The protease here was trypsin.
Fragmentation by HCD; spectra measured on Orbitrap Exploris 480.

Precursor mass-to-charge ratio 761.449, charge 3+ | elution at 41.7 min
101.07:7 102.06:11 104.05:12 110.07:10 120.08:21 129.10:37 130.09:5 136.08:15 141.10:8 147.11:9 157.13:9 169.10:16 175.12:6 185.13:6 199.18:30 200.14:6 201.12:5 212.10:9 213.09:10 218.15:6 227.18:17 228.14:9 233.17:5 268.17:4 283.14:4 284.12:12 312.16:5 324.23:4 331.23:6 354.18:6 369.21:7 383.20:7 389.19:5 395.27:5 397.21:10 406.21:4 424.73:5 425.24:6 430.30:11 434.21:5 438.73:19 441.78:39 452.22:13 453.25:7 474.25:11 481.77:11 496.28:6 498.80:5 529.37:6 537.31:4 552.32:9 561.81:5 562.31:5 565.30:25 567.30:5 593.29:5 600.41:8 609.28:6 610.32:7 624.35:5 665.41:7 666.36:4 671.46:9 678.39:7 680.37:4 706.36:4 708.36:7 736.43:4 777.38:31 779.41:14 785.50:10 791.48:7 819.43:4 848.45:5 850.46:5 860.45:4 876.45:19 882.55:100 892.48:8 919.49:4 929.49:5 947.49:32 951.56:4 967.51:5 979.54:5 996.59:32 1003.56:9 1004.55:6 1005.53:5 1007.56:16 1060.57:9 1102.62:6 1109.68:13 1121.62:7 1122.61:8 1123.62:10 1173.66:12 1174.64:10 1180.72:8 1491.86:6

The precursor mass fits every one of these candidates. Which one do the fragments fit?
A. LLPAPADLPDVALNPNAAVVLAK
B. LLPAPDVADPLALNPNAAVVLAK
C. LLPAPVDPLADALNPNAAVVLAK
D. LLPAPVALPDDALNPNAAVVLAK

Candidate A, LLPAPADLPDVALNPNAAVVLAK. The b and y ion matches total 23 for A, 20 for B, 19 for C and 19 for D.

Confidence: 99%
Annotation: y1-H2O at 129.10 | y1-NH3 at 130.09 | y1 at 147.11 | a2 at 199.18 | y2-H2O at 200.14 | y2-NH3 at 201.12 | y2 at 218.15 | b2 at 227.18 | int. PNA at 283.14 | int. PAD at 284.12 | int. PDV at 312.16 | b3 at 324.23 | y3 at 331.23 | int. PNAA at 354.18 | int. PDVA at 383.20 | b4 at 395.27 | int. PADL at 397.21 | y4 at 430.30 | y9²⁺ at 441.78 | int. PAPAD at 452.22 | int. PNAAV at 453.25 | int. PDVAL at 496.28 | y10²⁺ at 498.80 | y5 at 529.37 | int. PNAAVV at 552.32 | int. PAPADL at 565.30 | y6 at 600.41 | y7 at 671.46 | b7 at 678.39 | y8 at 785.50 | b8 at 791.48 | y9 at 882.55 | y10 at 996.59 | b10 at 1003.56 | b11 at 1102.62 | y11 at 1109.68 | b12 at 1173.66 | y12 at 1180.72 | y15 at 1491.86